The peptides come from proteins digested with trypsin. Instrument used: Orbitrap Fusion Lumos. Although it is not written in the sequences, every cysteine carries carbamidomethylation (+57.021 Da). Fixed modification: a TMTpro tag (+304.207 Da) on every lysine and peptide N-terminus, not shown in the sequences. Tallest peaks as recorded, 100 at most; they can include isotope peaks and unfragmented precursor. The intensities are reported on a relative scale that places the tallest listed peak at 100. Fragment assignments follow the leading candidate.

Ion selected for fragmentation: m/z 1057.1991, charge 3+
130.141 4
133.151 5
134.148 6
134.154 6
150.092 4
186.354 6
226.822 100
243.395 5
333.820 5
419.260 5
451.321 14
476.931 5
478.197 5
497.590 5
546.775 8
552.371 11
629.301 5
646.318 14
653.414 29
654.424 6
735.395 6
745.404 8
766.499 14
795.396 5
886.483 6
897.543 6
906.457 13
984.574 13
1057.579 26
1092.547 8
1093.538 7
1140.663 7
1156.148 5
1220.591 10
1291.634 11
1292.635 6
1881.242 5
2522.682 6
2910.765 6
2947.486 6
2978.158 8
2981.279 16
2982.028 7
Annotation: 653.41 y3, 451.32 y1, 766.50 y4, 906.46 b6, 984.57 y6, 1291.63 b9, 552.37 y2, 1220.59 b8, 1092.55 b7, 1140.66 y8, 134.15 tag reporter, 134.15 tag reporter, 735.40 b4, 897.54 y5, 1292.64 b9 iso1, 133.15 tag reporter, 478.20 int. QAYD, 419.26 b1, 130.14 tag reporter
Match: NSQTGNWQAYDM[Oxidation]IAEGVSMITTK
Conf.: almost certain, 99%
Close rivals: nothing close
PTMs: oxidation on M12
Calculated monoisotopic mass: 3168.5717 Da
Precursor error: +1.2 ppm
Explained intensity: 40%
Bonds covered: 13 of 22
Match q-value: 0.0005
Observed mass: 3168.575 Da